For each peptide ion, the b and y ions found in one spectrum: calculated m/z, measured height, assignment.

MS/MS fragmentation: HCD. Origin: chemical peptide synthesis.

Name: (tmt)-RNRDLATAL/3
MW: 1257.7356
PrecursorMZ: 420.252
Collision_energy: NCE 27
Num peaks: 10
132.102 732 y(1)
203.139 169 y(2)
304.187 42 y(3)
328.711 28 b(3)²⁺
386.225 338 b(4)²⁺
442.767 28 b(5)²⁺
478.285 141 b(6)²⁺
488.308 28 y(5)
528.809 422 b(7)²⁺
564.328 999 b(8)²⁺

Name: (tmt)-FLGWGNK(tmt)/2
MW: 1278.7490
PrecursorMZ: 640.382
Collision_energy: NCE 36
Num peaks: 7
376.276 270 y(1)
377.239 919 b(1)
490.323 629 b(2)
547.344 999 b(3)
733.423 440 b(4)
790.445 859 b(5)
903.525 559 y(6)

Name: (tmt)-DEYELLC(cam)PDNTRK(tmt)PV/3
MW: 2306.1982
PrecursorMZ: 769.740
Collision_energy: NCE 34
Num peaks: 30
215.139 184 y(2)
345.197 494 b(1)
364.753 23 y(4)²⁺
415.276 80 y(5)²⁺
472.298 919 y(6)²⁺
474.240 482 b(2)
529.811 11 y(7)²⁺
572.397 149 y(3)
578.338 195 y(8)²⁺
637.303 264 b(3)
658.353 115 y(9)²⁺
714.895 80 y(10)²⁺
728.498 23 y(4)
766.346 999 b(4)
771.437 126 y(11)²⁺
829.546 23 y(5)
835.958 57 y(12)²⁺
868.412 57 b(12)²⁺
879.430 678 b(5)
917.490 69 y(13)²⁺
943.589 103 y(6)
982.011 57 y(14)²⁺
992.514 287 b(6)
1058.616 23 y(7)
1152.544 103 b(7)
1155.668 184 y(8)
1315.699 80 y(9)
1364.624 69 b(9)
1428.783 46 y(10)
1541.867 34 y(11)

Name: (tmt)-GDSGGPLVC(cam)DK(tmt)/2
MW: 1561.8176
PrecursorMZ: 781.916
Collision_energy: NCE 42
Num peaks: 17
287.192 150 b(1)
376.276 999 y(1)
402.219 859 b(2)
489.251 190 b(3)
491.303 150 y(2)
546.272 280 b(4)
603.294 619 b(5)
651.333 360 y(3)
700.346 250 b(6)
750.402 180 y(4)
813.430 450 b(7)
912.499 160 b(8)
960.539 80 y(6)
1017.560 40 y(7)
1074.582 30 y(8)
1161.614 60 y(9)
1187.556 90 b(10)

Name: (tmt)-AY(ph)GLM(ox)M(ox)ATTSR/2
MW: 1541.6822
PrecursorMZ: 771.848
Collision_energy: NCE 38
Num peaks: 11
175.119 999 y(1)
262.151 440 y(2)
301.207 719 b(1)
363.199 509 y(3)
464.246 320 y(4)
535.283 579 y(5)
544.237 250 b(2)
601.258 260 b(3)
682.319 100 y(6)
714.343 769 b(4)
861.378 170 b(5)

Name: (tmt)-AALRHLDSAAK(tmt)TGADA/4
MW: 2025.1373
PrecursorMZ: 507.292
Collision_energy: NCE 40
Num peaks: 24
205.082 480 y(2)
276.119 30 y(3)
301.207 70 b(1)
321.218 120 b(4)²⁺
336.205 180 b(7)³⁺
365.215 90 b(8)³⁺
372.244 80 b(2)
388.894 30 b(9)³⁺
389.748 130 b(5)²⁺
434.188 30 y(5)
446.290 100 b(6)²⁺
485.328 60 b(3)
503.803 999 b(7)²⁺
531.659 629 b(11)³⁺
547.319 420 b(8)²⁺
565.342 170 b(12)³⁺
582.838 460 b(9)²⁺
584.349 599 b(13)³⁺
608.028 140 b(14)³⁺
618.357 110 b(10)²⁺
641.430 50 b(4)
646.370 370 b(15)³⁺
791.446 30 y(6)
1006.600 20 b(7)

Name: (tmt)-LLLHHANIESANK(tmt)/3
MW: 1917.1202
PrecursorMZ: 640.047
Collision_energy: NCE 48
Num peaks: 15
343.254 549 b(1)
353.744 40 b(4)²⁺
376.276 180 y(1)
422.274 90 b(5)²⁺
456.338 999 b(2)
457.792 60 b(6)²⁺
490.319 170 y(2)
514.814 50 b(7)²⁺
561.356 80 y(3)
569.422 919 b(3)
648.388 130 y(4)
706.481 490 b(4)
777.430 90 y(5)
890.514 10 y(6)
1004.557 30 y(7)

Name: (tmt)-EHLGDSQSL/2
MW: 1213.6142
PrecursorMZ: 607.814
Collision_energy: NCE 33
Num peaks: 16
110.071 20 immonium H
132.102 111 y(1)
219.134 363 y(2)
333.692 121 b(4)²⁺
359.213 111 b(1)
391.206 767 b(5)²⁺
434.225 272 y(4)
434.722 656 b(6)²⁺
496.272 585 b(2)
498.751 999 b(7)²⁺
542.267 737 b(8)²⁺
609.356 373 b(3)
666.377 202 b(4)
781.404 494 b(5)
868.436 333 b(6)
996.495 182 b(7)

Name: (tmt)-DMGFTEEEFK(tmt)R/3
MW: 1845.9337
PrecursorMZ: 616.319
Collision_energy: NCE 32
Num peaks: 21
175.119 370 y(1)
266.692 40 y(2)²⁺
340.226 430 y(3)²⁺
345.197 370 b(1)
404.748 739 y(4)²⁺
469.269 999 y(5)²⁺
476.238 110 b(2)
533.259 220 b(3)
533.790 50 y(6)²⁺
584.314 90 y(7)²⁺
657.848 60 y(8)²⁺
680.328 310 b(4)
686.359 230 y(9)²⁺
751.879 789 y(10)²⁺
781.375 240 b(5)
836.918 529 b(10)²⁺
910.418 460 b(6)
937.530 40 y(5)
1039.460 320 b(7)
1066.573 50 y(6)
1168.503 200 b(8)

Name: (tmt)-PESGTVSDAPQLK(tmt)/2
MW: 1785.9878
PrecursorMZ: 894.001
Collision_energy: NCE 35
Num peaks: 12
376.276 999 y(1)
456.266 500 b(2)
489.360 490 y(2)
543.298 200 b(3)
600.319 210 b(4)
617.418 110 y(3)
701.367 470 b(5)
714.471 769 y(4)
785.508 569 y(5)
800.435 180 b(6)
887.467 70 b(7)
900.535 60 y(6)

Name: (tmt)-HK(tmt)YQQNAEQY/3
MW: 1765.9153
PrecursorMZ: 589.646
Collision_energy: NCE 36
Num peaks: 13
182.081 210 y(1)
310.140 60 y(2)
362.747 120 b(2)²⁺
367.229 50 b(1)
444.279 210 b(3)²⁺
508.308 370 b(4)²⁺
572.337 490 b(5)²⁺
629.359 999 b(6)²⁺
664.877 569 b(7)²⁺
724.487 30 b(2)
729.399 659 b(8)²⁺
793.428 70 b(9)²⁺
1015.609 40 b(4)

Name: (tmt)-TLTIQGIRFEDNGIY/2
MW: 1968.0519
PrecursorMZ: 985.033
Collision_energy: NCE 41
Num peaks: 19
182.081 80 y(1)
295.165 30 y(2)
331.218 999 b(1)
444.302 559 b(2)
545.350 769 b(3)
556.853 120 b(8)²⁺
658.434 330 b(4)
694.909 80 b(10)²⁺
752.422 290 b(11)²⁺
786.492 280 b(5)
809.444 60 b(12)²⁺
837.954 80 b(13)²⁺
843.514 340 b(6)
956.598 110 b(7)
1013.469 30 y(8)
1183.574 60 y(10)
1311.633 30 y(11)
1424.717 30 y(12)
1525.765 20 y(13)